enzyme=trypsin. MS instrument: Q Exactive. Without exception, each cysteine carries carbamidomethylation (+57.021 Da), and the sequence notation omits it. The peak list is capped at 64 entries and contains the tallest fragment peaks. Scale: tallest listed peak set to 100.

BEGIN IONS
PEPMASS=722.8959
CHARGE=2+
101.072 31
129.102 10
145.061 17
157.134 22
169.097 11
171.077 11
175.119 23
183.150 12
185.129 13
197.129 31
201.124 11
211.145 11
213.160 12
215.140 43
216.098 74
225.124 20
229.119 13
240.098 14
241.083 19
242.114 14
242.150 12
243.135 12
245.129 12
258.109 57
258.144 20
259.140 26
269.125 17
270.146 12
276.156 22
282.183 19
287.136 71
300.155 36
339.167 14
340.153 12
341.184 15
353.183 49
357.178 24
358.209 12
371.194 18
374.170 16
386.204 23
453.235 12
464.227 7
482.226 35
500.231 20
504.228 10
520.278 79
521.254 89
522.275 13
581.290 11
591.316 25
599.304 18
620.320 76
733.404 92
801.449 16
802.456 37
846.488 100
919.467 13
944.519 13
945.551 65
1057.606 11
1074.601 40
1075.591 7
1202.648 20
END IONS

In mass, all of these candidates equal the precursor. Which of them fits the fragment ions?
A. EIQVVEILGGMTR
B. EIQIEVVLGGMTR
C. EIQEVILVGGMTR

It's C: EIQEVILVGGMTR.

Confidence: almost certain
Marked peaks:
Imm-Q: 101.072
y1: 175.119
int. EV-CO: 201.124
int. VI: 213.160
a2: 215.140
b2-H2O: 225.124
int. EV: 229.119
int. QE-H2O: 240.098
int. IQ: 242.150
b2: 243.135
int. QE: 258.109
y2-NH3: 259.140
int. QEV-H2O: 339.167
b3-H2O: 353.183
int. QEV: 357.178
b3: 371.194
y4: 464.227
b4-H2O: 482.226
b4: 500.231
y5-NH3: 504.228
y5: 521.254
b5-H2O: 581.290
b5: 599.304
y6: 620.320
y7: 733.404
y8: 846.488
y9: 945.551
y10: 1074.601
y11: 1202.648